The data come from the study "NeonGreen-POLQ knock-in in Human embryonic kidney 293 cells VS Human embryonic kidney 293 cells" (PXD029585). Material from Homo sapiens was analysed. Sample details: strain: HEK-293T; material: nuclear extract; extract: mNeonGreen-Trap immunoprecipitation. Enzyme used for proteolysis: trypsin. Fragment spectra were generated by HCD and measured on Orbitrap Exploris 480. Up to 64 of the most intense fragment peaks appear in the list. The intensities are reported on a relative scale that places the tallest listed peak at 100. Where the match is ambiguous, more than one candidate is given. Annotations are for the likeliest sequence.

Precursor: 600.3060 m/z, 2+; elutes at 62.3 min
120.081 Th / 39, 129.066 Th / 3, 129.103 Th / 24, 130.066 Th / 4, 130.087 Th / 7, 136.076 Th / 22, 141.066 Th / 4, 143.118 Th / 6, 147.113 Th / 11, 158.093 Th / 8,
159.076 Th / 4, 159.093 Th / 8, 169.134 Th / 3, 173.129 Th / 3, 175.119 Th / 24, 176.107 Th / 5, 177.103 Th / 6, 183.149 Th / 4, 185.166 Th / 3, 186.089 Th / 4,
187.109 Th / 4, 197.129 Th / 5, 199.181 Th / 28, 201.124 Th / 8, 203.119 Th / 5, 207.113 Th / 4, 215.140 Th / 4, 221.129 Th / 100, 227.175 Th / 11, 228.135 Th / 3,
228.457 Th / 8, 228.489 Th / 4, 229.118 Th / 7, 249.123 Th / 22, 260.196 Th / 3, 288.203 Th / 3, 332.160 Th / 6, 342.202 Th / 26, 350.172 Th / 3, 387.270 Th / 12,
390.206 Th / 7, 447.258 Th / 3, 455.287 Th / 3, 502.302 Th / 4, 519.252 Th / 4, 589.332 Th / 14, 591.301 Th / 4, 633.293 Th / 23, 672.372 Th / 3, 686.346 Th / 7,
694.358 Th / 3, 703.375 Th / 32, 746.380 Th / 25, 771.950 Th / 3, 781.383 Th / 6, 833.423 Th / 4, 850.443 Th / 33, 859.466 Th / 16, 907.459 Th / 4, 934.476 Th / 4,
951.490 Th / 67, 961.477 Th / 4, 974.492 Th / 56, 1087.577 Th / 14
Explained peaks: 221.13 -> a2, 951.49 -> y8, 120.08 -> imm F, 850.44 -> y7, 703.38 -> y6, 175.12 -> y1, 249.12 -> b2, 589.33 -> y5, 387.27 -> y3, 201.12 -> int DL-CO, 158.09 -> y1-NH3, 229.12 -> int DL, 686.35 -> y6-NH3, 332.16 -> b3-H2O, 502.30 -> y4, 833.42 -> y7-NH3, 591.30 -> precursor-H2O^2+, 350.17 -> b3
Suggested sequence: TFTFNSDLVR (prob. 99%)
PTMs: none
Chemical formula: C54H82N14O17
Precursor mass error: -0.7 ppm
Cleavages seen: 7 of 9
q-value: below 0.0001
Source protein: Zinc finger protein 623 (ZNF623, O75123)
Protein positions: 131-140
Protein's organism: Homo sapiens
Neutral mass: 1198.597 Da
Probable co-eluting peptide: ILDLLNEGSAR, 2+, precursor 600.83. Ions: 227.18 -> b2, 342.20 -> b3, 455.29 -> b4, 519.25 -> y5, 633.29 -> y6, 746.38 -> y7, 859.47 -> y8, 974.49 -> y9, 1087.58 -> y10